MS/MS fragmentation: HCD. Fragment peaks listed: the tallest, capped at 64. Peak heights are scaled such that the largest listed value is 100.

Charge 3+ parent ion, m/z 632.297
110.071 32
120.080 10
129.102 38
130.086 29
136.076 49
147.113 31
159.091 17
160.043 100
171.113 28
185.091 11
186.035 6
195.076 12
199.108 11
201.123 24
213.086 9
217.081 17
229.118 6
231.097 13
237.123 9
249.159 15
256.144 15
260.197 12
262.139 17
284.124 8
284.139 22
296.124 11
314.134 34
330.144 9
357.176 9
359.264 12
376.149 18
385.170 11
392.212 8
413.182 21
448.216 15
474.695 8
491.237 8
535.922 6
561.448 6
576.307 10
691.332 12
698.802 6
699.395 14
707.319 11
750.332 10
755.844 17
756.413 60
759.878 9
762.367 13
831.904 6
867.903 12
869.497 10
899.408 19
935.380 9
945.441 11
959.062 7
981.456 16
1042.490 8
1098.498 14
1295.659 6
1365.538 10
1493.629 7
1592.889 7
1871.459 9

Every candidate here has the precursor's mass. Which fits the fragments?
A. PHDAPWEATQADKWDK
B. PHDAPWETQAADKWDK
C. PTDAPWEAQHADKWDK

Choice C (PTDAPWEAQHADKWDK). Tally of matched b and y ions: 7 for A, 7 for B and 12 for C.

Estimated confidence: 99%
Labelled peaks: 129.102: y1-H2O | 314.134: b3 | 110.071: imm. H | 147.113: y1 | 130.086: y1-NH3 | 171.113: a2 | 413.182: int(PWE) | 899.408: y15^2 | 755.844: y12^2 | 262.139: y2 | 159.091: imm. W | 448.216: y3 | 762.367: y6 | 691.332: y5 | 296.124: b3-H2O | 199.108: b2 | 385.170: b4 | 707.319: y11^2 | 576.307: y4 | 357.176: a4 | 284.124: int(DAP) | 698.802: y11-NH3^2